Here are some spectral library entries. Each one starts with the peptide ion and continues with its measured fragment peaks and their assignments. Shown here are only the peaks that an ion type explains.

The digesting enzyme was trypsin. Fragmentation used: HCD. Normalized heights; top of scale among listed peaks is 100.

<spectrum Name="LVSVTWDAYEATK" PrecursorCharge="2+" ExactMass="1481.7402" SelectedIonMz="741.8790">
<moz>129.103 130.087 136.076 147.114 159.093 185.166 213.161 282.182 300.194 682.346 783.415 797.371 983.454 1084.500 1270.596</moz>
<relInt>100 31 93 56 17 98 45 33 19 20 54 37 28 34 28</relInt>
<assignment>"y1-H2O" "y1-NH3" "imm(Y)" "y1" "imm(W)" "a2" "b2" "b3-H2O" "b3" "y6" "b7-H2O" "y7" "y8" "y9" "y11"</assignment>
</spectrum>
Conf.: 99%